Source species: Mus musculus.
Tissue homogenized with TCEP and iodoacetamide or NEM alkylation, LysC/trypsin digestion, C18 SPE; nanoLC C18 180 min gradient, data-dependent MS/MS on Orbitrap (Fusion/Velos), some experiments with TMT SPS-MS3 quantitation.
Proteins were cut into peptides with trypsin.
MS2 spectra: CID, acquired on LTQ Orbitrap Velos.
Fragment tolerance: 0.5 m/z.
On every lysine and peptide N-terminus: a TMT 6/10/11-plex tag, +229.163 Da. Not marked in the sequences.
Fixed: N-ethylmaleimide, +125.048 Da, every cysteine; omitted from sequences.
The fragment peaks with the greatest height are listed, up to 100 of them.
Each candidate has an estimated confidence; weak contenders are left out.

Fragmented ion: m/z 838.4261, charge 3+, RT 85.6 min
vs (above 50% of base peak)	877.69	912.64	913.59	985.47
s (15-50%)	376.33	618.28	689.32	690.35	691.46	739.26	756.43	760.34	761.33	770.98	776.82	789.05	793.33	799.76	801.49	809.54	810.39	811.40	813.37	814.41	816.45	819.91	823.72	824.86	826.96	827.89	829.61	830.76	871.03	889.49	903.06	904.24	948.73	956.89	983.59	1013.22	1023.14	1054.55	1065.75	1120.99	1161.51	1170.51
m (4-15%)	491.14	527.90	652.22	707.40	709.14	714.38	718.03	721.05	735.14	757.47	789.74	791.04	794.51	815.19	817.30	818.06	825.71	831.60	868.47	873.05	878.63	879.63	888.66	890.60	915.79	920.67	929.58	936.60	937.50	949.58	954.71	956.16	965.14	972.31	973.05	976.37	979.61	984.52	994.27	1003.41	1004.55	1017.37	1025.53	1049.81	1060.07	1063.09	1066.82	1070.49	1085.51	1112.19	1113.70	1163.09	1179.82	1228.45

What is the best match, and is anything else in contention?
LAAEGAAVAACDLDGAAAQDTVR
Confidence: 99%
Competing matches: none found

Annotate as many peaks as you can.
y5 618.28; y6 689.32; y6 iso1 690.35; y7 760.34; y15^2+ 801.49; y8-NH3 814.41; b16^2+ 877.69; b8 or b17^2+ 912.64; b18^2+ 948.73; b9 983.59; b9 iso1 984.52; y10-H2O 985.47; y10 1003.41; b10 1054.55

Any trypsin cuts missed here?
Missed cleavages: none.

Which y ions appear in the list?
y5, y6, y7, y10 and y15.

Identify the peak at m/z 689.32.
It is y6 at m/z 689.32: the last 6 residues (AQDTVR), charge 1+.

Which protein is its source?
(3R)-3-hydroxyacyl-CoA dehydrogenase (Hsd17b8, P50171), residues 29 to 51.